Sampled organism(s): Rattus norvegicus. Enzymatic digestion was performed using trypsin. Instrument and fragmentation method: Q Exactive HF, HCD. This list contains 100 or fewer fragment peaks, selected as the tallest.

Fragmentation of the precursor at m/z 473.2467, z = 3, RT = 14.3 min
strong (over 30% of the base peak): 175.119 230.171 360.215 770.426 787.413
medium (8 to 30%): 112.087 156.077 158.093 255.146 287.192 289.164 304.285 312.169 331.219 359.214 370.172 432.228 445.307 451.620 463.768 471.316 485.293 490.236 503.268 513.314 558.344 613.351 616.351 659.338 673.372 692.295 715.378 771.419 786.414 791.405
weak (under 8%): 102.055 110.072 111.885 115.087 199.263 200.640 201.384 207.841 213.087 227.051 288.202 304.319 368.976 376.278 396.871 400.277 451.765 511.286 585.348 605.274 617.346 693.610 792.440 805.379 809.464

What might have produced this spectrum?
[TMT6plex]-TPGQLSDNNSR
P(correct): 99%

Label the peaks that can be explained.
112.087: immonium R-NH3; 158.093: y1-NH3; 175.119: y1; 230.171: intact tag; 331.219: b1; 400.277: a2; 485.293: b3; 490.236: y4; 613.351: b4; 692.295: y6; 805.379: y7